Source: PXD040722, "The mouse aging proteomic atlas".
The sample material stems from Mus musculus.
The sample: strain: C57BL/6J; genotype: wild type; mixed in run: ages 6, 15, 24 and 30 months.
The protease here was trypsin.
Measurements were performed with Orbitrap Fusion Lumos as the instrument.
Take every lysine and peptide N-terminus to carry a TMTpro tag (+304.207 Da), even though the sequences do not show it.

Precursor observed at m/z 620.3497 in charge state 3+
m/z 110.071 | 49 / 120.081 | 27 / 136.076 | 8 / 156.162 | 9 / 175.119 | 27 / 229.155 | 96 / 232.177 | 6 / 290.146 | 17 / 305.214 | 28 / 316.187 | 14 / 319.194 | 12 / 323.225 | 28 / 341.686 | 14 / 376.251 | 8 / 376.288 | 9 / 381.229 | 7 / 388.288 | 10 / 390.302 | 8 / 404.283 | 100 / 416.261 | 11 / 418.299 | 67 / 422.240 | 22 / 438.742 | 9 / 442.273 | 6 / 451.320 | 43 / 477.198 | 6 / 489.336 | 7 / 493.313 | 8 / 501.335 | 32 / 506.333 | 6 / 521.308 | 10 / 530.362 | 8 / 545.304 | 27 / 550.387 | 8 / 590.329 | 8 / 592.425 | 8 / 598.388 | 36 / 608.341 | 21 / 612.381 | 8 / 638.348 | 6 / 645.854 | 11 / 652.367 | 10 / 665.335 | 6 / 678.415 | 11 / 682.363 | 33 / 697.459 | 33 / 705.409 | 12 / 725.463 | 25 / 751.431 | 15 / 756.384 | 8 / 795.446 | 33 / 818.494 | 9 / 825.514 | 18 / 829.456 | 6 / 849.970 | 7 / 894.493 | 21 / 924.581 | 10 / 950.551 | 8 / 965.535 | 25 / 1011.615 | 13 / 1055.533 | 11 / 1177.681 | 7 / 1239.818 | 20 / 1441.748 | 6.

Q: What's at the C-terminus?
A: It is arginine (R).

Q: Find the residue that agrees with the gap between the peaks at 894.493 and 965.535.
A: Measured gap 71.042 versus residue mass 71.037: a match to alanine (A).

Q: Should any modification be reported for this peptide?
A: None to report.

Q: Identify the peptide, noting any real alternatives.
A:
1. LPYTDAVLHEIQR - very high

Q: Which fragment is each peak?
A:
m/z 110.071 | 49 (H immonium) / 120.081 | 27 (?) / 136.076 | 8 (Y immonium) / 156.162 | 9 (?) / 175.119 | 27 (y1) / 229.155 | 96 (?) / 232.177 | 6 (?) / 290.146 | 17 (?) / 305.214 | 28 (cleaved tag) / 316.187 | 14 (?) / 319.194 | 12 (?) / 323.225 | 28 (?) / 341.686 | 14 (y5(2+)) / 376.251 | 8 (?) / 376.288 | 9 (?) / 381.229 | 7 (?) / 388.288 | 10 (?) / 390.302 | 8 (a1) / 404.283 | 100 (?) / 416.261 | 11 (y3) / 418.299 | 67 (b1) / 422.240 | 22 (?) / 438.742 | 9 (?) / 442.273 | 6 (?) / 451.320 | 43 (?) / 477.198 | 6 (internal PYTD) / 489.336 | 7 (?) / 493.313 | 8 (?) / 501.335 | 32 (?) / 506.333 | 6 (?) / 521.308 | 10 (?) / 530.362 | 8 (?) / 545.304 | 27 (y4) / 550.387 | 8 (?) / 590.329 | 8 (?) / 592.425 | 8 (?) / 598.388 | 36 (?) / 608.341 | 21 (?) / 612.381 | 8 (?) / 638.348 | 6 (?) / 645.854 | 11 (?) / 652.367 | 10 (?) / 665.335 | 6 (y5-NH3) / 678.415 | 11 (b3) / 682.363 | 33 (y5) / 697.459 | 33 (?) / 705.409 | 12 (?) / 725.463 | 25 (?) / 751.431 | 15 (?) / 756.384 | 8 (?) / 795.446 | 33 (y6) / 818.494 | 9 (?) / 825.514 | 18 (?) / 829.456 | 6 (?) / 849.970 | 7 (?) / 894.493 | 21 (b5) / 924.581 | 10 (?) / 950.551 | 8 (?) / 965.535 | 25 (b6) / 1011.615 | 13 (?) / 1055.533 | 11 (?) / 1177.681 | 7 (b8) / 1239.818 | 20 (?) / 1441.748 | 6 (y12).

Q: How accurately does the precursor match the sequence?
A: The calculated m/z comes out at 620.3497, for an error of 0.0 ppm.